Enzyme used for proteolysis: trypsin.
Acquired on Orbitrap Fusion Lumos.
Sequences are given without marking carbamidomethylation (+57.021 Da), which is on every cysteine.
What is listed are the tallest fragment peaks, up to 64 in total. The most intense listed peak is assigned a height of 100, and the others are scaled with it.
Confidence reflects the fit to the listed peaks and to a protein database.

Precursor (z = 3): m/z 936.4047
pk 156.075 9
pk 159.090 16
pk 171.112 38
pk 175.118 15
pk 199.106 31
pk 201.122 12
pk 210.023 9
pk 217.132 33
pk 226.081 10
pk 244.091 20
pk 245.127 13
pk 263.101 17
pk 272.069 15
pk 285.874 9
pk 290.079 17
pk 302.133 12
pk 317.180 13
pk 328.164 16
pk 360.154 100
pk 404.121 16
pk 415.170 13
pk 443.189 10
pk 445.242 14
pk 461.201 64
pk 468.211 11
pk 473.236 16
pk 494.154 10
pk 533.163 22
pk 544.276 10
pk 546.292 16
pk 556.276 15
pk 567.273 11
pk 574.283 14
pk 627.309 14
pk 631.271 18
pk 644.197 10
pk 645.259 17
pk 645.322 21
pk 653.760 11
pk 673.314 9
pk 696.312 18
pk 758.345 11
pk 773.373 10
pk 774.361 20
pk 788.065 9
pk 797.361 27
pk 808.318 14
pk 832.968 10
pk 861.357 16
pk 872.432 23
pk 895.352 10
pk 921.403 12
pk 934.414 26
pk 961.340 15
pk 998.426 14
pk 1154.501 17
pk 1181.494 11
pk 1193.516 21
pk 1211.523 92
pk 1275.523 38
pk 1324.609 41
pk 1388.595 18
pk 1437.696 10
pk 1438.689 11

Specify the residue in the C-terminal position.
Residue: lysine (K).

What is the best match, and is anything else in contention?
TPFDLAECENELIGGYHTEYSSM(ox)K, 0.99

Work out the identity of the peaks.
171.112 = a2 | 199.106 = b2 | 317.180 = y3-CH4SO | 328.164 = b3-H2O | 360.154 = internal PFD | 404.121 = internal CEN | 415.170 = internal GGYH | 443.189 = b4-H2O | 461.201 = b4 | 468.211 = y4 | 473.236 = internal PFDL | 533.163 = internal ECEN | 544.276 = internal PFDLA | 546.292 = a5 | 556.276 = b5-H2O | 567.273 = y5-CH4SO | 574.283 = b5 | 627.309 = b6-H2O | 631.271 = y5 | 645.322 = b6 | 673.314 = internal PFDLAE | 696.312 = y6-CH4SO | 774.361 = b7 | 797.361 = y7-CH4SO | 861.357 = y7 | 998.426 = y8 | 1154.501 = y10-CH4SO | 1211.523 = y11-CH4SO | 1275.523 = y11 | 1324.609 = y12-CH4SO | 1388.595 = y12 | 1437.696 = y13-CH4SO | 1438.689 = y13-CH4SO iso1

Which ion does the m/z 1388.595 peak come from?
The ion observed at m/z 1388.595 is y12. It represents the last 12 residues (IGGYHTEYSSMK), charge 1+.

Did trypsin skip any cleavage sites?
The peptide contains none.

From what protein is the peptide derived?
NADH-quinone oxidoreductase subunit H (nuoH, A5FKK0), residues 215 to 238.